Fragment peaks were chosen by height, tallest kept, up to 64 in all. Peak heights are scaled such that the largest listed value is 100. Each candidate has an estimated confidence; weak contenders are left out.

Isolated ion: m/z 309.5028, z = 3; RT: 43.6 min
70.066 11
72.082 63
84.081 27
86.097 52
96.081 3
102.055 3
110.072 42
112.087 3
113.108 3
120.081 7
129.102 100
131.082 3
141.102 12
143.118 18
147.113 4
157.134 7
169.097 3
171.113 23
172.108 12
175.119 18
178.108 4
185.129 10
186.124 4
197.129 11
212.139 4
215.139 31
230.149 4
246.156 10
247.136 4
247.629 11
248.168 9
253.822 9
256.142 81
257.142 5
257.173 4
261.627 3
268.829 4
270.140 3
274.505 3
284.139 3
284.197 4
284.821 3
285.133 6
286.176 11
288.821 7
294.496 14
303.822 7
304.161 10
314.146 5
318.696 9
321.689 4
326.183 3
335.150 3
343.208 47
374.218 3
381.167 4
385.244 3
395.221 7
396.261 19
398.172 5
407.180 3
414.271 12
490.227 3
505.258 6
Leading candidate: HFNK[+57.0215]PAR (prob. 65%)
Observed mass: 925.487 Da
Peak assignments: 175.119 -> y1 | 246.156 -> y2 | 343.208 -> y3 | 172.108 -> y3(2+) | 321.689 -> y5(2+) | 395.221 -> y6(2+) | 285.133 -> b2 | 326.183 -> y3-NH3 | 381.167 -> b3-H2O | 284.139 -> b4-NH3(2+) | 257.142 -> a2 | 70.066 -> Imm-P | 110.072 -> Imm-H | 112.087 -> Imm-R-NH3 | 120.081 -> Imm-F

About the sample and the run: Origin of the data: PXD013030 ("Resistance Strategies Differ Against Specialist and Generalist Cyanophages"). Digestion enzyme: trypsin. Recorded with HCD fragmentation (instrument: Q Exactive).